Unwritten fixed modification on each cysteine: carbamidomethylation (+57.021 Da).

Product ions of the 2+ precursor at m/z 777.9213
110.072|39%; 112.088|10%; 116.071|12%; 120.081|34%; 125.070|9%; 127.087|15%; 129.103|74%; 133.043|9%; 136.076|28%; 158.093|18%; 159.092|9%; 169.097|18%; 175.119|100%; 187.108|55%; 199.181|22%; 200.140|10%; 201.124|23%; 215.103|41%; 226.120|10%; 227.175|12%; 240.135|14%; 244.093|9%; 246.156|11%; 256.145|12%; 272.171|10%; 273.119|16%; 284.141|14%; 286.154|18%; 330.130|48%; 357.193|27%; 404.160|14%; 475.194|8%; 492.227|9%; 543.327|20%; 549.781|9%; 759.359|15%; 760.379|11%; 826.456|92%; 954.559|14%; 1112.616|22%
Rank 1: DVDLSAKPWPAISR
Estimated probability: 99%
Next best: none close
Modified residues: none | Molecular formula: C70H111N19O21 | Calculated monoisotopic mass: 1553.8202 Da | Intensity explained: 54% | Backbone bonds with an ion: 7 of 13 | Source protein: Uncharacterized protein (CHLRE_01g009500v5, A0A2K3E5B6) | Protein positions: 270-283 | Organism: Chlamydomonas reinhardtii
Peak assignments: imm. R-NH3 at 112.088, y1-NH3 at 158.093, imm. W at 159.092, int. PA at 169.097, y1 at 175.119, a2 at 187.108, int. AK at 200.140, int. LS at 201.124, b2 at 215.103, int. PW-CO at 256.145, int. PW at 284.141, b3 at 330.130, y5 at 543.327, y7 at 826.456, y8 at 954.559, y10 at 1112.616

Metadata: Species: Chlamydomonas reinhardtii. Recorded for this sample: strain: M32; genotype: wild type; material: isolated cilia. The enzyme used for digestion was trypsin. Spectra were recorded on Q Exactive HF using HCD fragmentation.